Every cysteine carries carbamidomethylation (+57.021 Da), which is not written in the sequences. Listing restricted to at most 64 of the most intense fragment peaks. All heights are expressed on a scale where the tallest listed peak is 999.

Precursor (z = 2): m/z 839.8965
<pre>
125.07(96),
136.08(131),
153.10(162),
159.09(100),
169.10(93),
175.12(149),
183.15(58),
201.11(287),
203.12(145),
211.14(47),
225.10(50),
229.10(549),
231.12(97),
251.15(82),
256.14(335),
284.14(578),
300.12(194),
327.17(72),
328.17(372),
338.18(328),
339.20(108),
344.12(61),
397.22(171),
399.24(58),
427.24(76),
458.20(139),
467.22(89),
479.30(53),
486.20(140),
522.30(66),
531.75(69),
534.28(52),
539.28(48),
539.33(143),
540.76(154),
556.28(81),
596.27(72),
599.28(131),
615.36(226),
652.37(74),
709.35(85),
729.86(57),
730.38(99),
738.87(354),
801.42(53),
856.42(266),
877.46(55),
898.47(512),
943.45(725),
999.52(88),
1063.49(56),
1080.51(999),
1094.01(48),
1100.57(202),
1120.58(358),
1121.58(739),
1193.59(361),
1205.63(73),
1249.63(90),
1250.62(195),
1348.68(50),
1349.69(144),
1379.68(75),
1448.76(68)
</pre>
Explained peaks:
136.08 Y immonium
159.09 W immonium
175.12 y(1)+
300.12 b(3)+
338.18 y(2)+
397.22 int(PWL)
458.20 a(4)+
467.22 y(3)+
486.20 b(4)+
531.75 y(8)-H2O++
534.28 int(PWLH)
540.76 y(8)++
596.27 y(4)+
599.28 b(5)+
709.35 y(5)+
729.86 y(11)-H2O++
738.87 y(11)++
856.42 y(6)+
943.45 y(7)+
1063.49 y(8)-NH3+
1080.51 y(8)+
1193.59 y(9)+
1379.68 y(10)+
Candidates, best first: {"SDPWLHSFLEEYR": "99%"}
Modifications: none | Elemental formula: C78H107N19O23 | Error: -0.2 ppm | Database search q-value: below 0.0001 | Protein match: Peroxisomal bifunctional enzyme (ehhadh, A0A8C4NT06) | Location: 588-600 | Neutral mass: 1677.778 Da | Residues whose order the peaks leave open: S1-D2

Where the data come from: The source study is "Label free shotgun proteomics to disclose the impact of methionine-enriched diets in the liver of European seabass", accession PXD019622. Sample source (organism): Dicentrarchus labrax. Conditions of this sample: material: liver; time: 85 days of feeding. The proteins were cleaved with trypsin. Which instrument? Q Exactive.